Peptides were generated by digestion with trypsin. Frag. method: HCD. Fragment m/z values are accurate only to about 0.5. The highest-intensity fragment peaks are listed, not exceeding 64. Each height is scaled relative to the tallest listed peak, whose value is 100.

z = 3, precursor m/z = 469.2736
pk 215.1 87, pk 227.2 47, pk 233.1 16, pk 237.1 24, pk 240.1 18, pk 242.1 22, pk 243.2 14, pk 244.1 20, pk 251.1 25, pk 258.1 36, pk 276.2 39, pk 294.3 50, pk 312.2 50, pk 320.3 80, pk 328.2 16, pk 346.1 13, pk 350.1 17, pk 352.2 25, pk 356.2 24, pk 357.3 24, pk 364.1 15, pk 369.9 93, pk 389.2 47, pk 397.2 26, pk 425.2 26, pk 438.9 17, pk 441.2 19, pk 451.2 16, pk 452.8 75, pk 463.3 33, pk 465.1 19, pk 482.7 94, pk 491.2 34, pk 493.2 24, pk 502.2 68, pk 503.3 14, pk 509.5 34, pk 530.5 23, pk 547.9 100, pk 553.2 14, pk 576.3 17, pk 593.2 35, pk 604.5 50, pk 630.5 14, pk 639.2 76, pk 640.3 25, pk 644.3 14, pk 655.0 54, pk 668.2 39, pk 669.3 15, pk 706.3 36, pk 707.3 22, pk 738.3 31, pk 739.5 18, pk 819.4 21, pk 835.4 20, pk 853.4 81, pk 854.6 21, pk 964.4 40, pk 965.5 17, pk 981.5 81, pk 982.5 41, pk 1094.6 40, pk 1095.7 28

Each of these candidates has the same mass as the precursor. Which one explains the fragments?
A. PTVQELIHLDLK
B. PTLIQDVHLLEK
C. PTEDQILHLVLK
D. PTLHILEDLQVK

B; PTLIQDVHLLEK. Counting the matched b and y ions gives 7 for A, 21 for B, 7 for C and 7 for D.

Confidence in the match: firm, 99%
Fragment assignments: 276.2: y2, 312.2: b3, 320.3: y5 2+, 369.9: y6 2+, 389.2: y3, 397.2: a4 or y10-H2O 3+, 425.2: b4, 452.8: b8 2+, 463.3: prec-H2O 3+, 491.2: y8 2+, 502.2: y4, 503.3: y4 isotope, 509.5: b9 2+, 547.9: y9 2+, 553.2: b5, 604.5: y10 2+, 630.5: b11 2+, 639.2: y5, 640.3: y5 isotope, 655.0: y11 2+, 668.2: b6, 669.3: b6 isotope, 738.3: y6, 835.4: y7-H2O, 853.4: y7, 854.6: y7 isotope, 981.5: y8, 982.5: y8 isotope, 1094.6: y9, 1095.7: y9 isotope